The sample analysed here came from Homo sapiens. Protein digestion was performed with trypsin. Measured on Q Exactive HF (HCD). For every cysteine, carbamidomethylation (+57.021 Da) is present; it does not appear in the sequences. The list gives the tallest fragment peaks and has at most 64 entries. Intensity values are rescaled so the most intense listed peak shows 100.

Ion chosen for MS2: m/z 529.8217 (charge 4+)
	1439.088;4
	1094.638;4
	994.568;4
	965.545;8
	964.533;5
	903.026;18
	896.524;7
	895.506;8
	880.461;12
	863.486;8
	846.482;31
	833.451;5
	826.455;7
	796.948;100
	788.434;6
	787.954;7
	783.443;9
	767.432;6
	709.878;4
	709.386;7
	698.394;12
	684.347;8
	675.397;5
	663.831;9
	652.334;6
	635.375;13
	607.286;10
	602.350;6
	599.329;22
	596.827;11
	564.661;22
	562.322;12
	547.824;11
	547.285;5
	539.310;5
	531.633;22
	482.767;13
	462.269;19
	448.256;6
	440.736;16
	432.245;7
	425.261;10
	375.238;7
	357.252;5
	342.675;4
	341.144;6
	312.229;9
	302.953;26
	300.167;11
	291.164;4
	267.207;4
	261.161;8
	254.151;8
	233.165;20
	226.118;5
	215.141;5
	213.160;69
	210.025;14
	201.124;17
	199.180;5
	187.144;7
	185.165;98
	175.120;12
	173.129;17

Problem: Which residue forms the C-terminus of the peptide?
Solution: The residue is arginine (R).

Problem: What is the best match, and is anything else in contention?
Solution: {"VLVLVPTRELGIQVHSVTR": 0.99}

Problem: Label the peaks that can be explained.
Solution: internal VT-28 = 173.129; y1 = 175.120; a2 = 185.165; internal VT = 201.124; b2 = 213.160; y5-18^2 = 291.164; y5^2 = 300.167; b3 = 312.229; y3 = 375.238; y4 = 462.269; y14^3 = 531.633; y15^3 = 564.661; y5 = 599.329; y16^3 = 602.350; y17^3 = 635.375; y6 = 698.394; y14-17^2 = 788.434; y14^2 = 796.948; y7 = 826.455; y15^2 = 846.482; y16^2 = 903.026